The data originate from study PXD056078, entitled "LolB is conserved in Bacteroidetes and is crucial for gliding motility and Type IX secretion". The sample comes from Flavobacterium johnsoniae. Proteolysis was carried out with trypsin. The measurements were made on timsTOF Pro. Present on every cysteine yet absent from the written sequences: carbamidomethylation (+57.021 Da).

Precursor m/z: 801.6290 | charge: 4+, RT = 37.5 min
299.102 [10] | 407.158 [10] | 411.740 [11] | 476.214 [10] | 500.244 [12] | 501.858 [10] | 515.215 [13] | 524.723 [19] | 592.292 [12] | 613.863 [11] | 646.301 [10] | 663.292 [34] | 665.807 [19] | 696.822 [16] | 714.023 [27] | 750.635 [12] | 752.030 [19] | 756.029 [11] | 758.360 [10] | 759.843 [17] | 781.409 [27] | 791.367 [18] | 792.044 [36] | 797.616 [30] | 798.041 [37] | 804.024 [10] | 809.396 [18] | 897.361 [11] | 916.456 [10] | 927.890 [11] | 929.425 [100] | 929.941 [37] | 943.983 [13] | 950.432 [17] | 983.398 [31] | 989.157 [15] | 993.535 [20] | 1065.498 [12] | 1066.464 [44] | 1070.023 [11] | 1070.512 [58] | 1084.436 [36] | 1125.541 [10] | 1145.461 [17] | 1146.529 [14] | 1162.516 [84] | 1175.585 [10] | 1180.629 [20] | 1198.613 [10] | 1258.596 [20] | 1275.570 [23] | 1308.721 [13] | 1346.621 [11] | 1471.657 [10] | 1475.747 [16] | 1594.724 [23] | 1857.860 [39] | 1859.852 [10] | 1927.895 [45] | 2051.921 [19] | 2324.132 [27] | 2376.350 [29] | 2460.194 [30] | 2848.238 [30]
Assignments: [(1857.860, "y16"), (929.425, "y16(2+)"), (1070.023, "y19(2+) +PLA"), (500.244, "b4"), (476.214, "b8(2+)"), (1162.516, "b10 +NP"), (1346.621, "b12 +LA"), (524.723, "b9-NH3(2+)")]
Peptide candidates:
1. RDDIYSSNNPLAPDDFSTPAFSQHHLMK (60%)